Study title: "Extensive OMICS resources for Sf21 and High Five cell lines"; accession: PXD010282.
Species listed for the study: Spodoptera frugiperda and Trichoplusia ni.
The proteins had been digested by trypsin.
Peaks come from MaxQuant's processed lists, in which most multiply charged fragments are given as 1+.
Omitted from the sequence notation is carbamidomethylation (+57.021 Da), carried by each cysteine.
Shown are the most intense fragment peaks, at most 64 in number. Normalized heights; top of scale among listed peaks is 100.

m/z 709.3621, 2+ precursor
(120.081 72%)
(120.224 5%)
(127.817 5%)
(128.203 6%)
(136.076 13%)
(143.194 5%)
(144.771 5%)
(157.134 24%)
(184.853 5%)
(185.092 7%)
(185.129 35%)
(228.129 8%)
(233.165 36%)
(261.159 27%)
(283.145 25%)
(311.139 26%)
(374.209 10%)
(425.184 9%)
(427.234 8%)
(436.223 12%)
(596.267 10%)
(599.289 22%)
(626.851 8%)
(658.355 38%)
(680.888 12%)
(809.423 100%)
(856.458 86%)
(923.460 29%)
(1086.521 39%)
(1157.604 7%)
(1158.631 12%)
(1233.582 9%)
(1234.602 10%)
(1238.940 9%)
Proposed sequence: ALFYNPLYMGTK
Estimated probability: 99%
Not ruled out: none close
Mods: none
Molecular formula: C68H100N14O17S
Calculated mass: 1416.7112 Da
Precursor error: -1.1 ppm
Explained intensity: 66%
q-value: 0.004
Protein: Myotubularin-related protein 10-B (LOC113503600, A0A7E5WL24)
Order not shown by the fragments: A1-L2, P6-L7, M9-K12
Peak labels: immonium F 120.08; immonium Y 136.08; a2 157.13; b2 185.13; int LF-CO 233.17; int LF 261.16; int FY-CO 283.15; int FY 311.14; int PLY 374.21; int FYN 425.18; y4 436.22; y5 599.29; y7 809.42; y8 923.46; y9 1086.52; y10 1233.58